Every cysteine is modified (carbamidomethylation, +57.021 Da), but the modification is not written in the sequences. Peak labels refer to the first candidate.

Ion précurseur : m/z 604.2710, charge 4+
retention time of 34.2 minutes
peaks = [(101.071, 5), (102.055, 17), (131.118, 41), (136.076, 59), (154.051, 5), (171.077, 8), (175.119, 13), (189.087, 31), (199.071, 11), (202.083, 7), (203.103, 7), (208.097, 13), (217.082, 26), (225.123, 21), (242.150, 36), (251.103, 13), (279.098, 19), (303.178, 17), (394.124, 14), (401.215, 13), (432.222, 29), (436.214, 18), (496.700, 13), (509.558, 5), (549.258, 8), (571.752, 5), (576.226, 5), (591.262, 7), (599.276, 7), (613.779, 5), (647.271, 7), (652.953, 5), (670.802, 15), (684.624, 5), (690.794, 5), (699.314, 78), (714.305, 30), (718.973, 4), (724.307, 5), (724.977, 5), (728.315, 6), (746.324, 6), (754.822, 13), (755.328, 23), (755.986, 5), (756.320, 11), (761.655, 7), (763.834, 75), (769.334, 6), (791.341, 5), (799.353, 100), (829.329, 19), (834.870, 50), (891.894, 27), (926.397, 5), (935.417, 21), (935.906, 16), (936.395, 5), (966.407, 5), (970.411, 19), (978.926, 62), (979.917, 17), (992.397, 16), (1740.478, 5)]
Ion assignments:
y13 2+	799.353
y11 2+	699.314
y12 2+	763.834
y17 2+	978.926
y14 2+	834.870
b2	242.150
int SE-CO	189.087
y3	432.222
y15 2+	891.894
int SE	217.082
y12-NH3 2+	755.328
y16 2+	935.417
b2-NH3	225.123
y17-NH3 2+	970.411
y2	303.178
imm(E)	102.055
y10 2+	670.802
y1	175.119
y12-H2O 2+	754.822
int SE-H2O	199.071
y8 2+	549.258
int SN	202.083
y17 3+	652.953
y11-NH3 2+	690.794
y9 2+	613.779
y19 3+	724.977
imm(Q)	101.071
y12 3+	509.558
y16-H2O 2+	926.397
Candidate: LQSESSNAAEGNEQRHEDEQR
P(correct): 0.99
Formula: C93H148N34O42 | Backbone bonds with an ion: 14 of 20 | Protein match: High mobility group protein 20A (HMG20A, Q9NP66) | Organism: Homo sapiens | Precursor neutral mass: 2413.055 Da | Order not fixed by the main ion series: L1-Q2, S3-E4, Q14-D18

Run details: The sample was prepared from Homo sapiens. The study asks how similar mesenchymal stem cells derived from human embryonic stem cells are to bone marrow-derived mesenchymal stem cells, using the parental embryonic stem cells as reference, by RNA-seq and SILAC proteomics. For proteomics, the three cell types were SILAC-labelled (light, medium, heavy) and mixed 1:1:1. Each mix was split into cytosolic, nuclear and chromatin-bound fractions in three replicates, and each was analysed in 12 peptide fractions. Sample conditions: material: cultured cells; method: SILAC triplex (light, medium, heavy), Q Exactive HCD DDA; mixed cell types: embryonic stem cells, embryonic stem cell-derived MSC, bone marrow-derived MSC; extract: chromatin-bound protein fraction; fraction: 1. Fragmentation technique: HCD.